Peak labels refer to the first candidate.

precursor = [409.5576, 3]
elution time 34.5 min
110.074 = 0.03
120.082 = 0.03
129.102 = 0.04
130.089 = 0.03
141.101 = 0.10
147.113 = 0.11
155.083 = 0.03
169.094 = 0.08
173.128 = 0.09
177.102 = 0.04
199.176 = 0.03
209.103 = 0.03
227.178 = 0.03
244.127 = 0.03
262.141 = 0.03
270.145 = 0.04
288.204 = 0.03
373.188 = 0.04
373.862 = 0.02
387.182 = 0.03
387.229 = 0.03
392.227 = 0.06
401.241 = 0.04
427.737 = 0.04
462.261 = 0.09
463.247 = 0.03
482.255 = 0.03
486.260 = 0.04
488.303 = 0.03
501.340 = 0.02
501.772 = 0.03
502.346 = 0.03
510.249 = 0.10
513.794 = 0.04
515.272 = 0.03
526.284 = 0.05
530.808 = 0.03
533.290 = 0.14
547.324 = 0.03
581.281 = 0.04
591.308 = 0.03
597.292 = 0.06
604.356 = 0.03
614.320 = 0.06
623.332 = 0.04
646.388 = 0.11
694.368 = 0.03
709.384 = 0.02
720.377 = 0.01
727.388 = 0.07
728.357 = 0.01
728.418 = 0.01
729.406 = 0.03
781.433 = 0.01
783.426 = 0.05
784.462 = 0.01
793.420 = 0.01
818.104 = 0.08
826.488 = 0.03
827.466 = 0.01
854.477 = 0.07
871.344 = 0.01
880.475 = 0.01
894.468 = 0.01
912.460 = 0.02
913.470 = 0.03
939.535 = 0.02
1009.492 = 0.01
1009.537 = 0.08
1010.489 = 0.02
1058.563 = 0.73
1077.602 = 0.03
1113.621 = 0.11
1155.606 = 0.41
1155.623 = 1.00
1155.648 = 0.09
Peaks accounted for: Imm-H = 110.074, Imm-F = 120.082, y1-H2O+ = 129.102, y1-NH3+ = 130.089, a2+ = 141.101, y1+ = 147.113, PG internal = 155.083, b2+ = 169.094, AH internal = 209.103, y2-H2O+ = 244.127, y2+ = 262.141, b4+ = 373.188, y7++ = 392.227, y8++ = 427.737, y4+ = 462.261, PGFAH internal = 510.249, y5-H2O+ = 515.272, y5+ = 533.290, b6+ = 581.281, PGFAHL internal = 623.332, y6+ = 646.388, b7+ = 694.368, y7+ = 783.426, y8+ = 854.477, y10+ = 1058.563, y11+ = 1155.623
Peptide candidates: {"APGFAHLASLDK": 0.99}
PTMs: none
Elemental formula: C56H87N15O16
Precursor mass error: +4.4 ppm
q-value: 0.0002
Taxon: Pongo pygmaeus
Neutral mass: 1225.651 Da
Residues whose order the peaks leave open: G3-F4, S9-L10

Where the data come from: Species listed for the study: Pan troglodytes and Pongo pygmaeus. Ejaculates were centrifuged to separate seminal plasma from PBS-washed sperm. Proteins were run on 10% SDS-PAGE and each lane cut into 4 slices, then reduced, alkylated and digested with Lys-C/trypsin. Peptides were desalted and analysed by LC-MS/MS on an Orbitrap Fusion and searched against human SwissProt with Mascot. Conditions of this sample: material: sperm cells. Cleaved with trypsin. The instrument used was Orbitrap Fusion.